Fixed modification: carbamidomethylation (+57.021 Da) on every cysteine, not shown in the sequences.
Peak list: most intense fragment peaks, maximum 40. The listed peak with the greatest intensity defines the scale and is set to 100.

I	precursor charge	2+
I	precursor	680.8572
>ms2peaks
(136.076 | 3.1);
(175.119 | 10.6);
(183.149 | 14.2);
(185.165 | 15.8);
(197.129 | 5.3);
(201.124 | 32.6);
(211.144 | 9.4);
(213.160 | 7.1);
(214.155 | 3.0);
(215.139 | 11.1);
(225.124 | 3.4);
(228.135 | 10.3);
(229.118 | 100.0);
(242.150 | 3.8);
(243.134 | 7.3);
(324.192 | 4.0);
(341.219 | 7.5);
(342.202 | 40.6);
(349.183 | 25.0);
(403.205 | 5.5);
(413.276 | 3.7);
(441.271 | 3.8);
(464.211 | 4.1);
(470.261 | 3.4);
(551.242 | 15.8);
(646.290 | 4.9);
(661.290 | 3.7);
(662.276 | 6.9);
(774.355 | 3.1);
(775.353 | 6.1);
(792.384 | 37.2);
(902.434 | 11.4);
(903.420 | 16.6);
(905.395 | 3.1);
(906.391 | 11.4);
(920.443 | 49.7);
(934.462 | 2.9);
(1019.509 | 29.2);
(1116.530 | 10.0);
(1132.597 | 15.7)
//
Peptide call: VELVQIQSDSSR [secure]
Mods: none
Elemental formula: C56H97N17O22
Monoisotopic mass: 1359.6994 Da
Mass error: +0.3 ppm
Intensity explained: 87%
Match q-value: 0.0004
Order not fixed by the main ion series: V1-E2, I6-Q7
Interpreted peaks:
175.119	y1
185.165	LV-CO internal
201.124	a2
213.160	LV internal
214.155	QI-CO internal
215.139	EL-CO internal
225.124	EL-H2O internal
228.135	VQ internal
229.118	b2
242.150	QI internal
243.134	EL internal
324.192	b3-H2O
341.219	LVQ internal
342.202	b3
349.183	y3
413.276	a4
441.271	b4
464.211	y4
470.261	ELVQ internal
551.242	y5
661.290	y6-H2O
662.276	y6-NH3
775.353	y7-NH3
792.384	y7
902.434	y8-H2O
903.420	y8-NH3
920.443	y8
1019.509	y9
1132.597	y10

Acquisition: Species listed for the study: Spodoptera frugiperda and Trichoplusia ni. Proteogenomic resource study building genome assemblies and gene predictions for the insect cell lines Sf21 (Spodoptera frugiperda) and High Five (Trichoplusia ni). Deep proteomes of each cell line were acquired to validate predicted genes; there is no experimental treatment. Sample details: strain: Sf21; material: cells; extract: tryptic peptides, high pH reversed-phase prefractionated; method: MaxQuant Andromeda peak list, HCD FTMS. The digesting enzyme was trypsin. Fragments with a clear isotope pattern were recalculated as singly charged ions.